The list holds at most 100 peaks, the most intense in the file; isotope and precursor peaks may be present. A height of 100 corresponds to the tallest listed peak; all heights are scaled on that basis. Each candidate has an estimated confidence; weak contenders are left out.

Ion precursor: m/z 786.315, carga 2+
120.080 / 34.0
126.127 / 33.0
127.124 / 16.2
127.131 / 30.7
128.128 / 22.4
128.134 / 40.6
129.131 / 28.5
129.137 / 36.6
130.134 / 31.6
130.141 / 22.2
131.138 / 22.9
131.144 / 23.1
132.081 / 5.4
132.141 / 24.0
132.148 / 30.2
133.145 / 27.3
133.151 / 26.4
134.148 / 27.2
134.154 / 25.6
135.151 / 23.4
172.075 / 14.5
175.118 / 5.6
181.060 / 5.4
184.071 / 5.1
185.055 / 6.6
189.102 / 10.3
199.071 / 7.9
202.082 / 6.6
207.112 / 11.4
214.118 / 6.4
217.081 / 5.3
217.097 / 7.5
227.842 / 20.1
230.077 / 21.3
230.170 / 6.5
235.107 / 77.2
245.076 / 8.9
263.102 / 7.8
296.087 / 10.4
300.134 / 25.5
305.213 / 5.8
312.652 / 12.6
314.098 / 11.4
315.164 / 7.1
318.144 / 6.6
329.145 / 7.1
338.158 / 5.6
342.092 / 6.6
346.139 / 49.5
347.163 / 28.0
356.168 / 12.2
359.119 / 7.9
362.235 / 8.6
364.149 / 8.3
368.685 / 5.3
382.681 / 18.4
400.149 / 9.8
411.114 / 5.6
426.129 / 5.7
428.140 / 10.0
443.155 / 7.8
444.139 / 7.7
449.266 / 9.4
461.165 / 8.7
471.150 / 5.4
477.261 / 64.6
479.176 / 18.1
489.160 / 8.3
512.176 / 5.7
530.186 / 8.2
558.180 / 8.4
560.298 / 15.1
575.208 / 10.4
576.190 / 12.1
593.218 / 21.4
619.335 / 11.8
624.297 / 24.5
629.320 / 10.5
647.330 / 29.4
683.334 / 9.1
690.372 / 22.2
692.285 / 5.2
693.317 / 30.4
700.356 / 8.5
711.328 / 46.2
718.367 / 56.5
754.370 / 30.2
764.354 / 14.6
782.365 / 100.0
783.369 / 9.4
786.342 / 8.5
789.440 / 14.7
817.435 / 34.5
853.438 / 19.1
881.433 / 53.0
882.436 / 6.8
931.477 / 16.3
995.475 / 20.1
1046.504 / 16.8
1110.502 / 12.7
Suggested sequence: [+304.2071]-GDM[+15.9949]SAVNDES[+79.9663]F
Confidence: firm, 99%
Modifications: a TMTpro tag on the N-terminus, oxidation on M3 and phosphorylation on S10
Chemical formula: C55[13C]7H96N13[15N]2O28PS
Calculated monoisotopic mass: 1570.6183 Da
Backbone bonds with an ion: 8 of 10
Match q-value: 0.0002
From protein: RING1 and YY1-binding protein (RYBP, Q8N488)
Protein positions: 218-228
Taxon: Homo sapiens
Annotation:
* 120.080 = imm F
* 126.127 = tag reporter
* 127.124 = tag reporter
* 127.131 = tag reporter
* 128.128 = tag reporter
* 128.134 = tag reporter
* 129.131 = tag reporter
* 129.137 = tag reporter
* 130.134 = tag reporter
* 130.141 = tag reporter
* 131.138 = tag reporter
* 131.144 = tag reporter
* 132.141 = tag reporter
* 132.148 = tag reporter
* 133.145 = tag reporter
* 133.151 = tag reporter
* 134.148 = tag reporter
* 134.154 = tag reporter
* 135.151 = tag reporter
* 235.107 = y(2)-H3PO4
* 305.213 = whole tag
* 329.145 = internal VND
* 359.119 = internal NDE
* 362.235 = b(1)
* 364.149 = y(3)-H3PO4
* 449.266 = a(2)
* 477.261 = b(2)
* 479.176 = y(4)-H3PO4
* 560.298 = b(3)-CH4SO
* 593.218 = y(5)-H3PO4
* 624.297 = b(3)
* 647.330 = b(4)-CH4SO
* 683.334 = a(4)
* 692.285 = y(6)-H3PO4
* 693.317 = b(4)-H2O
* 711.328 = b(4)
* 718.367 = b(5)-CH4SO
* 754.370 = a(5)
* 764.354 = b(5)-H2O
* 782.365 = b(5)
* 783.369 = b(5) M+1
* 817.435 = b(6)-CH4SO
* 853.438 = a(6)
* 881.433 = b(6)
* 882.436 = b(6) M+1
* 931.477 = b(7)-CH4SO
* 995.475 = b(7)
* 1046.504 = b(8)-CH4SO
* 1110.502 = b(8)

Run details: Organism of origin: Homo sapiens. The study identifies TBK1 phosphorylation targets linked to ALS/FTD by comparing isogenic induced pluripotent stem cell lines with different TBK1 genotypes, both as proliferating stem cells and as induced excitatory neurons. Samples were multiplexed with TMTpro 18-plex labels and analysed by phosphoproteomics normalised to protein abundance. Sample details: method: TMTpro 18-plex, Orbitrap HCD MS2. The proteins underwent trypsin digestion. Fragmentation by HCD.